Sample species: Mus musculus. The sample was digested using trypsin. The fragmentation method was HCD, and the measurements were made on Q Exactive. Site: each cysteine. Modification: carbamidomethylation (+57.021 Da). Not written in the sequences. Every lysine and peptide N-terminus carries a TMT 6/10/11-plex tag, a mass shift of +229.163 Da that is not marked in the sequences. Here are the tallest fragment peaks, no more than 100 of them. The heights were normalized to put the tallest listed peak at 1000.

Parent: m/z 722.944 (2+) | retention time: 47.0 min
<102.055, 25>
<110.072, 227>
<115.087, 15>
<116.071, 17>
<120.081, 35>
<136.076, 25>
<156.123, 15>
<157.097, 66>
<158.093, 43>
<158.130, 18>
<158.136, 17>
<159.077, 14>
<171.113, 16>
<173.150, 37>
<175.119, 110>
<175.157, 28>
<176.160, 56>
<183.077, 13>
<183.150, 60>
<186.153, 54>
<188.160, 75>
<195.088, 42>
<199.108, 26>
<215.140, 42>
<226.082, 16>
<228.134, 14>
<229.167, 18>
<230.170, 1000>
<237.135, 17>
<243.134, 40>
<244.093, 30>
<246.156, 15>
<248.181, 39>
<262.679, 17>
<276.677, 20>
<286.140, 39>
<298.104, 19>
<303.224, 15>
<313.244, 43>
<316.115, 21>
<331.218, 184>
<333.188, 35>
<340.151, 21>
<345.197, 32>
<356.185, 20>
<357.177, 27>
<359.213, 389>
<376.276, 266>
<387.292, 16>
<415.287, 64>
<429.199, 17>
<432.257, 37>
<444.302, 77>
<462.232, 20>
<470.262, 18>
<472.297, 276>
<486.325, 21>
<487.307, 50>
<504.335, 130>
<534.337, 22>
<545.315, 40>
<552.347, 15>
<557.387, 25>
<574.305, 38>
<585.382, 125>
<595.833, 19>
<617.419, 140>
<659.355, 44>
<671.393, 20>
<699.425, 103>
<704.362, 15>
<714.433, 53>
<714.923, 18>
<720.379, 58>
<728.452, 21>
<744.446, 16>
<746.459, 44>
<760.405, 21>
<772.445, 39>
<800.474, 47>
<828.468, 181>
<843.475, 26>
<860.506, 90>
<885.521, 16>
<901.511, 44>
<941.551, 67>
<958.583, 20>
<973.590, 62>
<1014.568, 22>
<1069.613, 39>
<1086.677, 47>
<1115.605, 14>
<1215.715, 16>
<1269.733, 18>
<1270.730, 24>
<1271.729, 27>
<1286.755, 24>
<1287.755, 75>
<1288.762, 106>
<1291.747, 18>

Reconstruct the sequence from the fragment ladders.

The precursor is at m/z 722.944, its charge is 2+, and its neutral mass is 1443.873 Da.

y series, C-terminal residue first, counted from water plus a proton (19.018):
y1 376.276: +357.258 = K(+229.16)
y2 504.335: +128.059 = Q
y3 617.419: +113.084 = L/I
y4 746.459: +129.040 = E
y5 860.506: +114.047 = N
y6 973.590: +113.084 = L/I
y7 1086.677: +113.087 = L/I
The gap from the last y ion to the whole peptide (MH+) is 358.20, which corresponds to E with the terminal +229.16

b series (read from the N-terminus; start 1.007, a proton):
b1 359.213: +358.206 = E with the terminal +229.16
b2 472.297: +113.084 = L/I
b3 585.382: +113.085 = L/I
b4 699.425: +114.043 = N
b5 828.468: +129.043 = E
b6 941.551: +113.083 = L/I
b7 1069.613: +128.062 = Q
Whole peptide (MH+, less water) minus the last b ion: 357.26 = K(+229.16)

Match = ELLNELQK, mass (calc.) = 1443.870 Da. The steps do not tell L from I, so the letters chosen there are not shown by the ladders.

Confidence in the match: 0.99
Assigned peaks: 376.28 y1 | 504.34 y2 | 617.42 y3 | 746.46 y4 | 860.51 y5 | 973.59 y6 | 1086.68 y7 | 359.21 b1 | 472.30 b2 | 585.38 b3 | 699.43 b4 | 828.47 b5 | 941.55 b6 | 1069.61 b7 | 486.33 y2-H2O | 728.45 y4-H2O | 843.48 y5-NH3 | 331.22 a1 | 444.30 a2 | 557.39 a3 | 800.47 a5 | 714.43 precursor-NH3++ | 357.18 int LNE | 470.26 int LLNE | 102.06 immonium E | 230.17 whole tag